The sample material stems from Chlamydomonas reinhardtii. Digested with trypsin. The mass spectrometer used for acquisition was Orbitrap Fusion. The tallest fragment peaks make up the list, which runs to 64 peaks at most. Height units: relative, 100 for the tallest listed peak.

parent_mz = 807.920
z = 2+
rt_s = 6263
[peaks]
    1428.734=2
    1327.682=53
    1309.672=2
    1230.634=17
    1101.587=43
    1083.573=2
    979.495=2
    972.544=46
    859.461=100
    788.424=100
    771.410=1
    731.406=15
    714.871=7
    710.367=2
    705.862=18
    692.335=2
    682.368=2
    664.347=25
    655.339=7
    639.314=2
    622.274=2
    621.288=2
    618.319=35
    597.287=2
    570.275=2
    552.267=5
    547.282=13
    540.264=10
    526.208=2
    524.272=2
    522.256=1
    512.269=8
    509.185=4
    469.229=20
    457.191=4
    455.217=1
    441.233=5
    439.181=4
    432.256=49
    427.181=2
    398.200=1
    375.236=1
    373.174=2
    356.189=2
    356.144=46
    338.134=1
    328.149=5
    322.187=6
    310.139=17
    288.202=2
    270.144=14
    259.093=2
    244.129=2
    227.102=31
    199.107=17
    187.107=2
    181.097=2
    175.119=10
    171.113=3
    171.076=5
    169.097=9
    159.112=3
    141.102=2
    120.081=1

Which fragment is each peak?
159.11: a2; 169.10: b2-H2O; 171.11: int. GL; 175.12: y1; 181.10: int. TP-H2O; 187.11: b2; 199.11: int. TP; 227.10: int. PE; 259.09: int. EE; 270.14: b3-H2O; 288.20: y2; 310.14: int. TPE-H2O; 328.15: int. TPE; 338.13: int. PEE-H2O; 356.14: int. PEE; 373.17: int. DGSI; 375.24: y3; 432.26: y4; 457.19: int. TPEE; 469.23: int. PEEL; 540.26: int. PEELA; 547.28: y5; 597.29: int. PEELAG; 618.32: y6; 655.34: y13-H2O^2; 664.35: y13^2; 705.86: y14-H2O^2; 714.87: y14^2; 731.41: y7; 788.42: y8; 859.46: y9; 972.54: y10; 1083.57: y11-H2O; 1101.59: y11; 1230.63: y12; 1309.67: y13-H2O; 1327.68: y13; 1428.73: y14

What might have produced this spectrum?
VSTPEELAGLADGSIR
Estimated confidence: secure, 99%

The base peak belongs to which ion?
At m/z 859.461: y9, corresponding to the last 9 residues (AGLADGSIR), charge 1+.

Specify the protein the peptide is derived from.
DUF924 domain-containing protein (CHLRE_07g329650v5, A0A2K3DJU8), residues 197 to 212.

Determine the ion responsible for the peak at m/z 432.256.
The peak at m/z 432.256 is the ion y4, which here means the last 4 residues (GSIR), charge 1+.

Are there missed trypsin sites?
Missed cleavages: none.